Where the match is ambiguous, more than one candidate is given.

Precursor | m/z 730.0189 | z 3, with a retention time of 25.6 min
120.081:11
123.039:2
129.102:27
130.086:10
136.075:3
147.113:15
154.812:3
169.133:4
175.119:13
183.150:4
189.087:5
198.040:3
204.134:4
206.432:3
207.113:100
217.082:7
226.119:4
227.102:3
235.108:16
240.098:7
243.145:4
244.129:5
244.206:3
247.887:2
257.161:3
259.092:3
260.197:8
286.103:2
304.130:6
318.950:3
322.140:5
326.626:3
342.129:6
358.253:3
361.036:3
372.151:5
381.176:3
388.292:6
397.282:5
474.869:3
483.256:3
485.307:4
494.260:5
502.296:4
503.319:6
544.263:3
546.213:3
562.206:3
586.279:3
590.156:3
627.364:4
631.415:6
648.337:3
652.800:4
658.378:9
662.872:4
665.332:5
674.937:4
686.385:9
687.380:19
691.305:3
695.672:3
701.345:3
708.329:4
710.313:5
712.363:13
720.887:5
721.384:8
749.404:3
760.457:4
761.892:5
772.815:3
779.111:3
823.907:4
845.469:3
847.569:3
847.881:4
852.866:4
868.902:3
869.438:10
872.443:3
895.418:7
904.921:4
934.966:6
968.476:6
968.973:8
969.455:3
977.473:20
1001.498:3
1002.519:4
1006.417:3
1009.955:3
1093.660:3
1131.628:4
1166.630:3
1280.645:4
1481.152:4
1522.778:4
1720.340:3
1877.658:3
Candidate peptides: {"SFSESQNKDEEFEKDKIK": 0.99}
Mods: none
Formula: C94H146N24O36
Precursor mass error: +0.8 ppm
Backbone bonds with an ion: 11 of 17
Protein: Microtubule-associated protein 9 (MAP9, Q49MG5)
Protein positions: 128-145
Organism: Homo sapiens
Observed mass: 2187.035 Da
Peak identities: 120.081 imm F, 129.102 y1-H2O, 130.086 y1-NH3, 147.113 y1, 189.087 SE-CO internal, 207.113 a2, 217.082 SE internal, 235.108 b2, 243.145 NK internal, 244.129 KD internal, 259.092 EE internal, 260.197 y2, 304.130 b3-H2O, 322.140 b3, 388.292 y3, 485.307 y4-H2O, 503.319 y4, 631.415 y5, 760.457 y6, 761.892 y12 2+, 869.438 y14 2+, 968.476 y16-H2O 2+, 968.973 y16-H2O 2+ M+1, 977.473 y16 2+, 1006.417 b9-NH3, 1280.645 y10, 1522.778 y12

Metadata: Organism: Homo sapiens. Conditions of this sample: clinical group: histologically normal; time: fetal; material: ovary; extract: basic reversed-phase peptide fractionation; method: basic reversed-phase fractionation, LTQ Orbitrap Elite; fraction: 09. The proteins were cleaved with trypsin. How were the ions fragmented? By HCD.